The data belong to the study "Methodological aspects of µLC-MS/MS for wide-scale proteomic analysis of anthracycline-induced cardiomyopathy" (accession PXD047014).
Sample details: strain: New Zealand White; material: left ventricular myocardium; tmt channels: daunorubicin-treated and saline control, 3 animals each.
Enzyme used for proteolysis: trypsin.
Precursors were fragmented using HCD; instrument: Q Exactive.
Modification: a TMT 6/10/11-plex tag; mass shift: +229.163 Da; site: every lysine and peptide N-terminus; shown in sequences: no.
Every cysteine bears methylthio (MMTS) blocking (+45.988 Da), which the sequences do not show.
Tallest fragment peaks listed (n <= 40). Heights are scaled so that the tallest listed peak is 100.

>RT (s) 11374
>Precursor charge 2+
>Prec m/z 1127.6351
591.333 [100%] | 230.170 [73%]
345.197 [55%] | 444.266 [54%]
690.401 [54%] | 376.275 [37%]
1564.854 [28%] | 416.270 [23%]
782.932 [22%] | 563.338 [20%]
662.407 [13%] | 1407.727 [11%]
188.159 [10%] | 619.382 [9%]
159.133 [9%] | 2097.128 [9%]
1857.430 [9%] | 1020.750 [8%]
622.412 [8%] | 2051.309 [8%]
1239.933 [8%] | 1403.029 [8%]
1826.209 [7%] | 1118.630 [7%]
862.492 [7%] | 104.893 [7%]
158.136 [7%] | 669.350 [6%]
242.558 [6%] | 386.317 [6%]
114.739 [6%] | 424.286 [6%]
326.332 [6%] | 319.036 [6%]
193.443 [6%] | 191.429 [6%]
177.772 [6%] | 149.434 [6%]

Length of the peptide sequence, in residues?
It contains 13 residues.

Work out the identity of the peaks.
376.28,y(1)+
622.41,y(3)+
619.38,y(6)++
1564.85,y(9)+
782.93,y(9)++
345.20,b(1)+
444.27,b(2)+
591.33,b(3)+
690.40,b(4)+
862.49,y(5)-H2O+
416.27,a(2)+
563.34,a(3)+
662.41,a(4)+
1118.63,parent-H2O++
230.17,whole tag

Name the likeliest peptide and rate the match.
DVFVPDDKEEFVK, probability 99%